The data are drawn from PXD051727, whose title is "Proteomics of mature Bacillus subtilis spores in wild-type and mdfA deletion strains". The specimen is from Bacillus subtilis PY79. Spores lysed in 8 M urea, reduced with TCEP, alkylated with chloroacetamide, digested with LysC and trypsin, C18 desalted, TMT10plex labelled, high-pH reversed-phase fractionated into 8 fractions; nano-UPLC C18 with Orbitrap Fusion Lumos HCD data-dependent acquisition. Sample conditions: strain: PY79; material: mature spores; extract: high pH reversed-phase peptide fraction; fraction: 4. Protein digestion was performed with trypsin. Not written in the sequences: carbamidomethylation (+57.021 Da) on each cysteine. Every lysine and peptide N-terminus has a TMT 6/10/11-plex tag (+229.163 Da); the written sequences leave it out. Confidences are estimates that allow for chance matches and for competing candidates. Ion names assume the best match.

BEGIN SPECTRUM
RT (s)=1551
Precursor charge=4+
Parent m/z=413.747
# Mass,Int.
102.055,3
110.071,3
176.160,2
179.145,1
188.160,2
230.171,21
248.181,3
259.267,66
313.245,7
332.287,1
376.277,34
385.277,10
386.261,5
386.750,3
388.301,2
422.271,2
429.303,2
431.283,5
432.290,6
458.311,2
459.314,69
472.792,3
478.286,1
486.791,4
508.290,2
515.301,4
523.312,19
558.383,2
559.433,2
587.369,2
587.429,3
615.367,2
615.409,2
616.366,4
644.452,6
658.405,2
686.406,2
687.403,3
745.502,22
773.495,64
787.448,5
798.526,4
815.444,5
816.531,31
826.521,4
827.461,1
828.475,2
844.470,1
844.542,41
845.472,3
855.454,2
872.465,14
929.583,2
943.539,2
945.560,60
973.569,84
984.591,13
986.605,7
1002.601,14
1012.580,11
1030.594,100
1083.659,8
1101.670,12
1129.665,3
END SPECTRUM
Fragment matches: 376.277 = y(1)+ +K, 523.312 = y(2)+ +M(+15.99), 587.429 = b(1)+ +K, 644.452 = b(2)+ +G, 773.495 = b(3)+ +E, 973.569 = b(5)+ +AE, 1030.594 = b(6)+ +G, 1129.665 = b(7)+ +V, 459.314 = y(2)-CH4SO+, 558.383 = y(3)-CH4SO+, 615.409 = y(4)-CH4SO+, 826.521 = b(4)-H2O+, 478.286 = b(5)-H2O++, 1012.580 = b(6)-H2O+, 559.433 = a(1)+, 745.502 = a(3)+, 1002.601 = a(6)+, 1101.670 = a(7)+, 102.055 = imm(E), 230.171 = cleaved tag
Proposed peptides:
1. KGEAEGVM(+15.99)K, probability 99%
Modifications: oxidation on M8 | Formula: C63[13C]12H129N14[15N]3O21S | Calculated mass: 1650.9583 Da | Matched intensity: 58% | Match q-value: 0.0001 | Neutral mass: 1650.959 Da | Residues whose order the peaks leave open: A4-E5